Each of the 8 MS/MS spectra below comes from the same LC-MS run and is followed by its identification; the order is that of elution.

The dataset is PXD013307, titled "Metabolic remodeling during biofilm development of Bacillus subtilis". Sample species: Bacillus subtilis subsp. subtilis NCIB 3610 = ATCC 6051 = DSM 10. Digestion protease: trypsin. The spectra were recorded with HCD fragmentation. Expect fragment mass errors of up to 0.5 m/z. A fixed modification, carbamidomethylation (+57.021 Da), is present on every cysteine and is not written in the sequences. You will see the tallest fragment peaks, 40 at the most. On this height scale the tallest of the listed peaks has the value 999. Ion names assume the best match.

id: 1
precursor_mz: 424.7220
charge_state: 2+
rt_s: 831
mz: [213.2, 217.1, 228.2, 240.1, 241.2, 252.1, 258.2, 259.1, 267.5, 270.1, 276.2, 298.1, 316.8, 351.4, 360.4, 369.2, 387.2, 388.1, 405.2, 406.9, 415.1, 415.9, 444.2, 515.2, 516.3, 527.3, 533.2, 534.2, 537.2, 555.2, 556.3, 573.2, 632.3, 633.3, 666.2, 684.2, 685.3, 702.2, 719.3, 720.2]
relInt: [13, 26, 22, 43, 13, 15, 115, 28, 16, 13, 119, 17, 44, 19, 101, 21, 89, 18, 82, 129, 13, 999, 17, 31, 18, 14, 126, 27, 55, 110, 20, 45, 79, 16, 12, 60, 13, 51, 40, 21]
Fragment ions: y2 +EK at 276.2 | y3 +E at 405.2 | y4 +K at 533.2 | y5 +V at 632.3 | y5^2 at 316.8 | y6 +S at 719.3 | y6^2 at 360.4 | b2 +ES at 217.1 | b5 +VKE at 573.2 | y3-H2O at 387.2 | y4-H2O at 515.2 | b5-H2O at 555.2 | b6-H2O at 684.2 | y4-H2O^2 or y2-H2O at 258.2 | prec-H2O^2 at 415.9 | y4 M+1 at 534.2 | y5 M+1 at 633.3 | y6 M+1 at 720.2
Proposed peptide: ESVKEEK
Confidence: 99%
Calculated monoisotopic mass: 847.4287 Da
Organism: Bacillus subtilis

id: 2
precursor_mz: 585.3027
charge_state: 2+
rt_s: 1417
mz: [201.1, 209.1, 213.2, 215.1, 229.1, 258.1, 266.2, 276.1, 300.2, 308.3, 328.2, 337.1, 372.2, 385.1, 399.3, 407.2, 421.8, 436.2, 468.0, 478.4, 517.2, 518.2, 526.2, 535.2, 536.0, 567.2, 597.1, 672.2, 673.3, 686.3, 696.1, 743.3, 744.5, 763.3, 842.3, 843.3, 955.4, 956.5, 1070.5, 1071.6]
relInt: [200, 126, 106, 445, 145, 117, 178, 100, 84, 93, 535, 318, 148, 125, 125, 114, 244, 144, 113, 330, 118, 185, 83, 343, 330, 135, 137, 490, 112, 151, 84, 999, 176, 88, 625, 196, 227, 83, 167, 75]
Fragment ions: y2 +EK at 276.1 | y3 +M at 407.2 | y4 +Q at 535.2 | y5 +H at 672.2 | y5^2 at 337.1 | y6 +A at 743.3 | y6^2 at 372.2 | y7 +V at 842.3 | y7^2 at 421.8 | y8 +I at 955.4 | y8^2 at 478.4 | y9 +D at 1070.5 | b2 +VD at 215.1 | b3 +I at 328.2 | b7 at 763.3 | y2-H2O at 258.1 | y4-H2O at 517.2 | y4-NH3 at 518.2 | a3 at 300.2 | a4 at 399.3 | y5 M+1 at 673.3 | y6 M+1 at 744.5 | y7 M+1 at 843.3 | y8 M+1 at 956.5 | y9 M+1 at 1071.6
Proposed peptide: VDIVAHQMEK
Confidence: 99%
Calculated monoisotopic mass: 1168.5910 Da
Organism: Bacillus subtilis

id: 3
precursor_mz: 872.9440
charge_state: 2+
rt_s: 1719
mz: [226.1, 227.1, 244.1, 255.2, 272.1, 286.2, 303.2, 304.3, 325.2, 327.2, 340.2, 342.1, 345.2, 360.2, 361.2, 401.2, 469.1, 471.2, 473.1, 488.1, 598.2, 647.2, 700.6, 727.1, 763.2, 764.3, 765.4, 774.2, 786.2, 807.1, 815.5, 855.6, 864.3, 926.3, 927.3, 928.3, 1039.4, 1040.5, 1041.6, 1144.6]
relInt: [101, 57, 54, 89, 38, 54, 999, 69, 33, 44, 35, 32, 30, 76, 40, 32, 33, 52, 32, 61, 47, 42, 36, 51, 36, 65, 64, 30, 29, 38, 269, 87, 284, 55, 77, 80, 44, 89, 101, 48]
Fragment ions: y2 +KR at 303.2 | y9 at 1144.6 | y13^2 at 815.5 | b2 +DR at 272.1 | b4 +SE at 488.1 | y2-NH3 at 286.2 | y3-NH3 at 401.2 | b2-NH3 at 255.2 | b3-NH3 at 342.1 | b4-NH3 at 471.2 | a2 at 244.1
Proposed peptide: DRSEIANQWNLDKR
Confidence: 90%
Calculated monoisotopic mass: 1743.8652 Da
Organism: Bacillus subtilis

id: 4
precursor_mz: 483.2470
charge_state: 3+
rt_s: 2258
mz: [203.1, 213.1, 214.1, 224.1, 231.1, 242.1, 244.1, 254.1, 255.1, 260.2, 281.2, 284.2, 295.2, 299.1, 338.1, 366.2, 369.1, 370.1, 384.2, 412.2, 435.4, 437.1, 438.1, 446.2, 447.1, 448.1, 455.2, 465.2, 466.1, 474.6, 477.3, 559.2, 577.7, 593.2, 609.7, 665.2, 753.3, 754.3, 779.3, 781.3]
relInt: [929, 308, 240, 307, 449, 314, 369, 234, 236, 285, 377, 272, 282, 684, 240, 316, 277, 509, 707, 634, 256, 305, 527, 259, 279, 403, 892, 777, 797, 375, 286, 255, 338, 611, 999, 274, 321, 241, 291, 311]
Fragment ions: y2 +IK at 260.2 | y4 +SV at 446.2 | y9^2 at 559.2 | y10^2 +T at 609.7 | b2 +TE at 231.1 | b5 +TM(ox)W at 665.2 | y2-H2O at 242.1 | a2 at 203.1 | prec-H2O^3 at 477.3
Proposed peptide: TETM(ox)WHLSSVIK
Confidence: 90%
Calculated monoisotopic mass: 1446.7177 Da
Organism: Bacillus subtilis

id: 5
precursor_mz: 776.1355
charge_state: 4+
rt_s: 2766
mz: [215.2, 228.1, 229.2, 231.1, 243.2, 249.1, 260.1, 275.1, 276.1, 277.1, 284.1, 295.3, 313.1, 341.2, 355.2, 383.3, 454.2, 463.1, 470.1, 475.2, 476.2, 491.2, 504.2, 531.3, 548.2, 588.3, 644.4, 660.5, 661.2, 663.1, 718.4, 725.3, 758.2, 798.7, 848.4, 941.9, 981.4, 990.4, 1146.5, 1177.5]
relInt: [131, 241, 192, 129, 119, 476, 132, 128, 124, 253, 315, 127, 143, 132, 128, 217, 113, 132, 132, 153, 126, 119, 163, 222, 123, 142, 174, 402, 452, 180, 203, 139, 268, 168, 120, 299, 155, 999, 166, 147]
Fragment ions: y2 +KK at 275.1 | y4 +SI at 475.2 | y5 +L at 588.3 | y6 +H at 725.3 | y15^2 at 848.4 | y17^2 +GE at 941.9 | y18^2 +P at 990.4 | y18^3 at 660.5 | b3 +TAS at 260.1 | y10-H2O at 1177.5 | b4-H2O at 313.1
Proposed peptide: TASASCLMTEAPGEVSDAQLDELHLSIKK
Confidence: 90%
Calculated monoisotopic mass: 3100.5057 Da
Organism: Bacillus subtilis

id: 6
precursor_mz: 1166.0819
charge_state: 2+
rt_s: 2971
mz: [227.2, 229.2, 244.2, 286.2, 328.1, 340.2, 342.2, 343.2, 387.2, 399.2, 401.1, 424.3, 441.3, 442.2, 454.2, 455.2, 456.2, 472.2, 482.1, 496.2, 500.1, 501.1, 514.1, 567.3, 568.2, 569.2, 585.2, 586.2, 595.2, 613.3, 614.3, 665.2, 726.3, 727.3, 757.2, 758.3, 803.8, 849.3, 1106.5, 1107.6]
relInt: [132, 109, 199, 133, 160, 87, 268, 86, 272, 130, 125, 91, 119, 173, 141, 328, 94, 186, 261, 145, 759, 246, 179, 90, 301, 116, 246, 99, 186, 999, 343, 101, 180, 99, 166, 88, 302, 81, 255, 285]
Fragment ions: y2 +PK at 244.2 | y4 +PT at 442.2 | y6 +WE at 757.2 | y9 +PHD at 1106.5 | y14^2 at 803.8 | b4 at 387.2 | b5 +L at 500.1 | b6 +L at 613.3 | b7 +I at 726.3 | y2-NH3 at 227.2 | y3-NH3 at 328.1 | y4-H2O at 424.3 | b5-H2O at 482.1 | b6-H2O at 595.2 | a5 at 472.2 | a6 at 585.2 | b5 M+1 at 501.1 | b6 M+1 at 614.3 | b7 M+1 at 727.3 | y6 M+1 at 758.3
Proposed peptide: GDVDLLIPSSVEPHDWEPTPK
Confidence: 90%
Calculated monoisotopic mass: 2330.1430 Da
Organism: Bacillus subtilis

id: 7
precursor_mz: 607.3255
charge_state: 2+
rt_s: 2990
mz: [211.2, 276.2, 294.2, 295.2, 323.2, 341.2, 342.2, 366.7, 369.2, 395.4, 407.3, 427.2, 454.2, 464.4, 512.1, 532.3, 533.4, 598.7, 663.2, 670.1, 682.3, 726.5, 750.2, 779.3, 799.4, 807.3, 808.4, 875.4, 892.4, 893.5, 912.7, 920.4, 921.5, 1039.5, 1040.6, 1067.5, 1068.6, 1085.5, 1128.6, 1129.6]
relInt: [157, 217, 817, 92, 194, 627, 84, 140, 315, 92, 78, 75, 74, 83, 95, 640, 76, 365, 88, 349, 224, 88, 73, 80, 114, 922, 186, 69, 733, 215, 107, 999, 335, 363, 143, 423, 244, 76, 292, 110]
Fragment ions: y2 +FK at 294.2 | y3 +L at 407.3 | y6 +MSG at 682.3 | b4 at 532.3 | b5 +M at 663.2 | b6 +S at 750.2 | b7 +G at 807.3 | b8 +L at 920.4 | b9 +F at 1067.5 | y5^2 or y2-H2O at 276.2 | y7-H2O or a7 at 779.3 | prec-H2O^2 at 598.7 | b7 M+1 at 808.4 | b8 M+1 at 921.5 | b9 M+1 at 1068.6
Proposed peptide: RLFDMSGLFK
Confidence: 99%
Calculated monoisotopic mass: 1212.6325 Da
Organism: Bacillus subtilis

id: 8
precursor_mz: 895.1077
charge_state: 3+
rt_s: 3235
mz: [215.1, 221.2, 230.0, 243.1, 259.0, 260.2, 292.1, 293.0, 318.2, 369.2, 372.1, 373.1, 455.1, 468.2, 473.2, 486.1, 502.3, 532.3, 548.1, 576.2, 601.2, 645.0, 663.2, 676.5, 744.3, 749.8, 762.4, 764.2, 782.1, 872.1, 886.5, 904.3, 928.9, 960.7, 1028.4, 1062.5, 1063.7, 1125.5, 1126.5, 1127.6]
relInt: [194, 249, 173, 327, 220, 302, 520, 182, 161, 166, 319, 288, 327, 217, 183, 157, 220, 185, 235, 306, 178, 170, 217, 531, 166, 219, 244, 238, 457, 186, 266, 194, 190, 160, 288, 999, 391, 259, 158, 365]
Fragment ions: y4 at 532.3 | y12^2 at 749.8 | y16^2 at 904.3 | y17^2 +L at 960.7 | b2 +(pyro)-QF at 259.0 | b3 +L at 372.1 | b4 +T at 473.2 | b5 +Q at 601.2 | b6 +Y at 764.2 | b14^2 at 782.1 | b20^2 at 1125.5 | b4-H2O at 455.1
Proposed peptide: (pyro)-QFLTQYLGGPPLYTEEHGHPM(ox)LR
Confidence: 90%
Calculated monoisotopic mass: 2682.2901 Da
Organism: Bacillus subtilis